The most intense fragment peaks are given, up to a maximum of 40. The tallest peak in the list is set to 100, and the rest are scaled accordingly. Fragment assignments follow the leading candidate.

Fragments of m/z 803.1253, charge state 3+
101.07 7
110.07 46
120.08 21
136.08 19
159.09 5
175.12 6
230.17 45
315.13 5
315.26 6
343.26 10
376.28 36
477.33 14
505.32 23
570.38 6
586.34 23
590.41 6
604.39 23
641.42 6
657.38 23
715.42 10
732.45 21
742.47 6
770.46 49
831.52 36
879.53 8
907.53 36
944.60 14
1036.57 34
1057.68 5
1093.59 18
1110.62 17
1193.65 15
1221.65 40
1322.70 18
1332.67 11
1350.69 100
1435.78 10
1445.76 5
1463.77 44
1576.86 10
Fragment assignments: 1350.69 = b10, 770.46 = b5, 110.07 = imm H, 230.17 = tag ion, 1463.77 = b11, 1221.65 = b9, 831.52 = y5, 907.53 = b6, 376.28 = y1, 1036.57 = b7, 657.38 = b4, 505.32 = y2, 586.34 = b3, 604.39 = y3, 732.45 = y4, 1322.70 = a10, 1093.59 = b8, 1193.65 = a9, 944.60 = y6, 1332.67 = b10-H2O, 343.26 = b1, 1435.78 = a11, 715.42 = y4-NH3, 1576.86 = b12, 879.53 = a6, 101.07 = imm Q, 742.47 = a5, 315.26 = a1, 1445.76 = b11-H2O, 315.13 = QDA internal, 1057.68 = y7
Ranking:
  (tmt)-IQDALHEGQELIVQVEK(tmt): 0.99
Modified residues: a TMT 6/10/11-plex tag on the N-terminus and a TMT 6/10/11-plex tag on K17
Chemical formula: C101[13C]8H181N25[15N]2O33
Calculated monoisotopic mass: 2406.3524 Da
Error: +0.7 ppm
Intensity explained: 88%
Bond coverage: 15 of 16
Measured neutral mass: 2406.354 Da
Residues whose order the peaks leave open: Q2-D3

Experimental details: The sample originates from Cupriavidus necator H16. Sample details: strain: H16; material: cells. Digestion of the proteins employed trypsin. Mass spectrometer used: Q Exactive. The peak lists were processed by MaxQuant, which moves fragments of known charge to their 1+ m/z.